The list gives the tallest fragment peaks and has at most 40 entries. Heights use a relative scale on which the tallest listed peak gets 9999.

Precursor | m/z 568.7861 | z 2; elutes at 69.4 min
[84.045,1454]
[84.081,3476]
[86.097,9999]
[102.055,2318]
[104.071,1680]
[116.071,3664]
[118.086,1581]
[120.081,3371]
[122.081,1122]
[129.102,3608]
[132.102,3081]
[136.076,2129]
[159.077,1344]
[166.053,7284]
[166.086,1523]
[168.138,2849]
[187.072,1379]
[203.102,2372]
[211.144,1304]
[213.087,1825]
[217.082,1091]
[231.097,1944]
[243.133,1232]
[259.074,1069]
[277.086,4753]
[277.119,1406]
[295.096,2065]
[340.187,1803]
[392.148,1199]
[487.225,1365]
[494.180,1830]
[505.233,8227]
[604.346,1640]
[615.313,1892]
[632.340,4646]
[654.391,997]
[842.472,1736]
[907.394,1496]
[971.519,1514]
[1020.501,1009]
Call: KEFNIPLEM[Oxidation]
Match confidence: 0.90
Modifications: oxidation on M9
Formula: C51H81N11O16S
Mass error: -0.6 ppm
Share of listed intensity explained: 63%
Bonds covered: 3 of 8
Taxon: Homo sapiens
Measured neutral mass: 1135.558 Da
Stretches of unproven order: K1-I5, P6-L7
Peaks accounted for:
84.045: E-H2O immonium
84.081: K-NH3 immonium
86.097: L/I immonium
102.055: E immonium
120.081: F immonium
166.053: y1+
211.144: internal-IP
231.097: y2-CH4SO+
243.133: internal-LE
277.086: y2-H2O+
277.119: internal-EF
295.096: y2+
340.187: internal-PLE
487.225: y4-H2O+
505.233: y4+
604.346: a5+
615.313: b5-NH3+
632.340: b5+
842.472: b7+
971.519: b8+

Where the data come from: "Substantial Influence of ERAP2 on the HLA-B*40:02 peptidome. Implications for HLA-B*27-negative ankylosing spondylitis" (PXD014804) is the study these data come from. This sample is of Homo sapiens origin. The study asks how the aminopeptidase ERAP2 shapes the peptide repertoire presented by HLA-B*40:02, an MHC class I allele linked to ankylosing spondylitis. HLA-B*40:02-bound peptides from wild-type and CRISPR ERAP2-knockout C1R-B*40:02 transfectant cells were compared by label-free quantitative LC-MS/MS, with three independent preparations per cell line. Experimental condition: strain: HMy2.C1R transfected with HLA-B*40:02; material: B lymphoblastoid cells; extract: HLA class I-bound peptides (W6/32 immunoaffinity, acid elution). A protease was not used on the sample before the peptides were measured. The instrument was Q Exactive, and the fragmentation method was HCD.